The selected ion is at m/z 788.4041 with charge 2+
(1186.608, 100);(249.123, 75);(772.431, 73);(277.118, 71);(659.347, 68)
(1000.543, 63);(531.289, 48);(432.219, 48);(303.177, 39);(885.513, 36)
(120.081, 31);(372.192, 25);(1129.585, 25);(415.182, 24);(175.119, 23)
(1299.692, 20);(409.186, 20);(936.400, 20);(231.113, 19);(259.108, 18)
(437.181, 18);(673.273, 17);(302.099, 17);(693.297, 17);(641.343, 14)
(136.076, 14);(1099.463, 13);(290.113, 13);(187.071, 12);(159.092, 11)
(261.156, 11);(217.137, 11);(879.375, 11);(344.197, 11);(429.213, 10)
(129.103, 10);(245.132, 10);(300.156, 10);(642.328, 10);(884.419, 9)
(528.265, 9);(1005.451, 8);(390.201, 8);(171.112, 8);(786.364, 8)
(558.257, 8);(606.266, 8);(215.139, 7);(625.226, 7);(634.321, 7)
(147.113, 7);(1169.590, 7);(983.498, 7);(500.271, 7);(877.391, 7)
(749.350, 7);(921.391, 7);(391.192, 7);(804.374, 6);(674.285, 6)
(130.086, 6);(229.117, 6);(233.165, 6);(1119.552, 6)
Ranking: {"EFLGEDLLQVEQR": "confident, 99%"}
Modified residues: none
Chemical formula: C69H110N18O24
Theoretical neutral mass: 1574.7940 Da
Mass error: -0.2 ppm
Cleavages seen: 11 of 12
Protein match: SH3 domain-binding protein 1 (SH3BP1, Q9Y3L3)
Residues: 26-38
Organism: Homo sapiens
Observed mass: 1574.794 Da
Residues whose order the peaks leave open: E1-F2
Fragment annotation: immonium F 120.081, int(LG) 171.112, y1+ 175.119, int(GE) 187.071, int(DL) 229.117, a2+ 249.123, b2-H2O+ 259.108, b2+ 277.118, int(LGE) 300.156, int(GED) 302.099, y2+ 303.177, b3-H2O+ 372.192, b3+ 390.201, int(LGED) 415.182, b4-H2O+ 429.213, y3+ 432.219, y4+ 531.289, b5-H2O+ 558.257, y5+ 659.347, y6+ 772.431, b7-H2O+ 786.364, b7+ 804.374, y7+ 885.513, y8+ 1000.543, y9+ 1129.585, y10+ 1186.608, y11+ 1299.692

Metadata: The sample is from Homo sapiens. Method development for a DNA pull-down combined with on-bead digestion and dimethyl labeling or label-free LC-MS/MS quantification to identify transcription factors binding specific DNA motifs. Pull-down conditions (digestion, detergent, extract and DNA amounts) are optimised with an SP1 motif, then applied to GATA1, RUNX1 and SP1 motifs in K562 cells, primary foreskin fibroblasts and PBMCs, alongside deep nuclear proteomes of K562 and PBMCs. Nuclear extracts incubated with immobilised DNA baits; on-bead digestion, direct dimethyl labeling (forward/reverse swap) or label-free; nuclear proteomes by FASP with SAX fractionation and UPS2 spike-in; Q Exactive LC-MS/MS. Fragmentation technique: HCD.